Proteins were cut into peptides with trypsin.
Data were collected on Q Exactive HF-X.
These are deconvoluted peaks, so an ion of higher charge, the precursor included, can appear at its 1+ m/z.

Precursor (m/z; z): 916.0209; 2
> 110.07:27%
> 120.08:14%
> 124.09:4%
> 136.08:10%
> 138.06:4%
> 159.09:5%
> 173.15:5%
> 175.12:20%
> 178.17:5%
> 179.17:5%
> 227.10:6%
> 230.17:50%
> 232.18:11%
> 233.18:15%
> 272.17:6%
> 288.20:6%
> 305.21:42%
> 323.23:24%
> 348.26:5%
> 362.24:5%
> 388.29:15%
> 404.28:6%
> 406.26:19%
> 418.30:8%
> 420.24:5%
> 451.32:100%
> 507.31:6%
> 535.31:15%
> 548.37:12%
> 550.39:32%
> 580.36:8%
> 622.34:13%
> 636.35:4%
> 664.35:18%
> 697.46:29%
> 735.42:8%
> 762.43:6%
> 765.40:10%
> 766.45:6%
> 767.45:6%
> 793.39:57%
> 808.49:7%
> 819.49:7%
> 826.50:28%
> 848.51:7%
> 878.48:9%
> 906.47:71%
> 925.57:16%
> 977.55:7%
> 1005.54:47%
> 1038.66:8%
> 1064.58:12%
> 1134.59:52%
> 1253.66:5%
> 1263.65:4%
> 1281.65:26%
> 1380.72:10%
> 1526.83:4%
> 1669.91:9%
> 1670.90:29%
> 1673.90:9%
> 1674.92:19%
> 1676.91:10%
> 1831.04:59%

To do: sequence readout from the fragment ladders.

The 2+ precursor at m/z 916.0209 corresponds to a neutral mass of 1830.027 Da.

The y-ion series, read from the C-terminus, with a start of 19.018 (water plus a proton):
y1 451.32: +432.30 = K(+304.21)
y2 550.39: +99.07 = V
y3 697.46: +147.07 = F
y4 826.50: +129.04 = E
y5 925.57: +99.07 = V
y6 1038.66: +113.09 = L/I
Last y -> MH+ (whole peptide): 792.37 = a stretch that the mass alone does not identify

We read the b series from the N-terminus, starting from a proton (1.007):
b1 406.26: +405.25 = T with the terminal +304.21
b2 535.31: +129.05 = E
b3 664.35: +129.04 = E
b4 793.39: +129.04 = E
b5 906.47: +113.08 = L/I
b6 1005.54: +99.07 = V
b7 1134.59: +129.05 = E
b8 1281.65: +147.06 = F
b9 1380.72: +99.07 = V
Final b -> MH+ less water: 432.30 = K(+304.21)

It matches [TMTpro]-TEEELVEFVK[TMTpro], which is 1830.027 Da by calculation. The ladders do not distinguish L from I.

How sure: confident, 99%
Annotated peaks: y1 451.32, y2 550.39, y3 697.46, y4 826.50, y5 925.57, y6 1038.66, b1 406.26, b2 535.31, b3 664.35, b4 793.39, b5 906.47, b6 1005.54, b7 1134.59, b8 1281.65, b9 1380.72, y4-H2O 808.49, b8-H2O 1263.65, a2 507.31, a3 636.35, a4 765.40, a5 878.48, a6 977.55, a8 1253.66, prec 1831.04, imm F 120.08, tag ion 305.21